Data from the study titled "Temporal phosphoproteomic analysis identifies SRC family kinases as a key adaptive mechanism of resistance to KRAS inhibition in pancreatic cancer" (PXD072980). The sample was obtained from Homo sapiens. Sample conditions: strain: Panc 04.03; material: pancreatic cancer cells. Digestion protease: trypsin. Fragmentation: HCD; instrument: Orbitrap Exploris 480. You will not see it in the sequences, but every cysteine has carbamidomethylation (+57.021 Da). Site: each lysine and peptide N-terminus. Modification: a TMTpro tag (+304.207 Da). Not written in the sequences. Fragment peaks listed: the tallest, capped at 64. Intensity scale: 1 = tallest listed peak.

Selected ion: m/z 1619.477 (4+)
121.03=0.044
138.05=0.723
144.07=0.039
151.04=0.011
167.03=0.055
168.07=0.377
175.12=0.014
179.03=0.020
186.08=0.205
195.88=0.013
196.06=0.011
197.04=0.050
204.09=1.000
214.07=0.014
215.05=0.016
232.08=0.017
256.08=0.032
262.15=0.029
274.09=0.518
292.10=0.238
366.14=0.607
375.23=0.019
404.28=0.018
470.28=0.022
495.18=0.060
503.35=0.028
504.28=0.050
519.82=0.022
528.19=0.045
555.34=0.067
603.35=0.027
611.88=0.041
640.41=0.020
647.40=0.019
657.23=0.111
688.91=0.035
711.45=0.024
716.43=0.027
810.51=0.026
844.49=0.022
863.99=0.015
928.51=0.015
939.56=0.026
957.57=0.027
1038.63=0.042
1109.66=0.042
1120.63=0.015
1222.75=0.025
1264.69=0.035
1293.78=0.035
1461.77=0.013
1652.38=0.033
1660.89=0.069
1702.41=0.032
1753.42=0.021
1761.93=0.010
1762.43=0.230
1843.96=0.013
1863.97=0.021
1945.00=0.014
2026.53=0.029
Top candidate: VVHAVEVALATFNAESN(+3152.10)GSYLQLVEISR via the M+2 peak
Probability correct: 0.90
Formula: C262[13C]7H432N46[15N]2O133
Calculated mass: 6471.8692 Da
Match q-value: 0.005
Stretches of unproven order: T11-A14, S16-N17, G18-S19
Ion assignments:
ion	m/z
HexNAc fragment oxonium	138.05
HexNAc fragment oxonium	144.07
HexNAc-2H2O oxonium	168.07
y1	175.12
HexNAc-H2O oxonium	186.08
HexNAc oxonium	204.09
y2	262.15
NeuAc-H2O oxonium	274.09
NeuAc oxonium	292.10
HexHexNAc oxonium	366.14
y3	375.23
b1	404.28
b6 2+	470.28
b2	503.35
y4	504.28
b7 2+	519.82
Hex2HexNAc oxonium	528.19
b8 2+	555.34
y5	603.35
b9 2+	611.88
b3	640.41
b10 2+	647.40
HexHexNAcNeuAc oxonium	657.23
b11-H2O 2+	688.91
b4	711.45
y6	716.43
b5	810.51
y7	844.49
b14 2+	863.99
b15 2+	928.51
b6	939.56
y8	957.57
b7	1038.63
b8	1109.66
y9	1120.63
b9	1222.75
y11	1264.69
b10	1293.78
Y0 2+	1660.89
Y1 2+	1762.43
Y2 2+	1863.97
Y3 2+	1945.00